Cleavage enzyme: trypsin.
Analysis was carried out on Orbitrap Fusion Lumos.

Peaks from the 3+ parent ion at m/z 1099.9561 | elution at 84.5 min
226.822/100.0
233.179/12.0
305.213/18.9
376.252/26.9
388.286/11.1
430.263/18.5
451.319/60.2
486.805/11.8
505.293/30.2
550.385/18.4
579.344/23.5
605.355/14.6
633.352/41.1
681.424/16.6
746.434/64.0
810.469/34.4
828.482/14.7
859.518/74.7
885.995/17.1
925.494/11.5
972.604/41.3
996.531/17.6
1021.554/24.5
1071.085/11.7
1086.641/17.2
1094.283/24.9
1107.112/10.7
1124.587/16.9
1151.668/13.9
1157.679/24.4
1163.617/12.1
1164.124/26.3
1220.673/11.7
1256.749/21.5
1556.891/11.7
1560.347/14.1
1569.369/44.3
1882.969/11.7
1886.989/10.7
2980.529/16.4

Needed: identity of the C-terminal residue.
K (lysine).

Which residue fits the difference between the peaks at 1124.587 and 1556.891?
The gap equals 432.304 and corresponds to lysine (K) with a TMTpro tag, which has a residue mass of 432.302.

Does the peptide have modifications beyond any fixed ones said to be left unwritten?
Yes, it is modified: a TMTpro tag on the N-terminus, a TMTpro tag on K16 and a TMTpro tag on K23.

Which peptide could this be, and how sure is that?
#1 [+304.2071]-AEGALLINAVGVDDVK[+304.2071]QADEMVK[+304.2071] - 99%

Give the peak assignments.
whole tag at 305.21, b1 at 376.25, y1 at 451.32, b2 at 505.29, y2 at 550.39, a4 at 605.36, b4 at 633.35, y3 at 681.42, b5 at 746.43, y4 at 810.47, y9++ at 828.48, b6 at 859.52, y10++ at 886.00, y5 at 925.49, b7 at 972.60, y6 at 996.53, y13++ at 1021.55, y14++ at 1071.09, b8 at 1086.64, p-NH3+++ at 1094.28, y7 at 1124.59, b17++ at 1151.67, b9 at 1157.68, y16++ at 1163.62, y16++ isotope at 1164.12, b10 at 1256.75, y8 at 1556.89

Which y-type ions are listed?
y1, y2, y3, y4, y5, y6, y7, y8, y9, y10, y13, y14 and y16.

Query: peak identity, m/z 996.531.
m/z 996.531, ion y6, the last 6 residues (ADEMVK), charge 1+.